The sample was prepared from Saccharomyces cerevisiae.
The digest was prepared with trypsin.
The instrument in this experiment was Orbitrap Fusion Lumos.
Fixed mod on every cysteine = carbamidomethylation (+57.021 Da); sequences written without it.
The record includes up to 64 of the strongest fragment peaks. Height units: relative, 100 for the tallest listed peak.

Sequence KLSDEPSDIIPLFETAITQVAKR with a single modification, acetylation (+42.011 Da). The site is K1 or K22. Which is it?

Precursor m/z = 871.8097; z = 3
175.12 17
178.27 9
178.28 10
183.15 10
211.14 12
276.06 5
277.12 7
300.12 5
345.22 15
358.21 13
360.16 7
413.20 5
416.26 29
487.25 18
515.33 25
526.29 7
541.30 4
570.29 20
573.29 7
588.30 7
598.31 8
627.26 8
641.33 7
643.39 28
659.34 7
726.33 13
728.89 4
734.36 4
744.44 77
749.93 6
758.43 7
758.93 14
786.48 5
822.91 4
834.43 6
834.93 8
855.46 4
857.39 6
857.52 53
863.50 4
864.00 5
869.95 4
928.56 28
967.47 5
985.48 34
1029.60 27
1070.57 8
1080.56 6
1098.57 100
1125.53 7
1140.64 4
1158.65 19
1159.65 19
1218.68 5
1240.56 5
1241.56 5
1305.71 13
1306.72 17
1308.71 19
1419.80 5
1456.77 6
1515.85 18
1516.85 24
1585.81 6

What is seen for y6+ at 744.44, y7+ at 857.52 and b10+ at 1098.57 fits K22 and does not fit K1. The answer is K22, corresponding to KLSDEPSDIIPLFETAITQVAK[Acetyl]R.

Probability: 0.90
Fragment annotation: 175.12 y1+, 183.15 IP-CO internal, 211.14 IP internal, 277.12 FE internal, 300.12 PSD internal, 345.22 y2+, 358.21 PLF internal, 413.20 PSDI internal, 416.26 y3+, 487.25 PLFE internal, 515.33 y4+, 526.29 PSDII internal, 573.29 b5+, 588.30 PLFET internal, 598.31 b11++, 643.39 y5+, 659.34 PLFETA internal, 744.44 y6+, 758.43 y13++, 834.43 b15-H2O++, 834.93 b15-H2O++ isotope, 857.52 y7+, 869.95 b16-H2O++, 928.56 y8+, 967.47 b9-H2O+, 985.48 b9+, 1029.60 y9+, 1070.57 a10+, 1080.56 b10-H2O+, 1098.57 b10+, 1140.64 y10-H2O+, 1158.65 y10+, 1159.65 y10+ isotope, 1305.71 y11+, 1306.72 y11+ isotope, 1308.71 b12+, 1515.85 y13+, 1516.85 y13+ isotope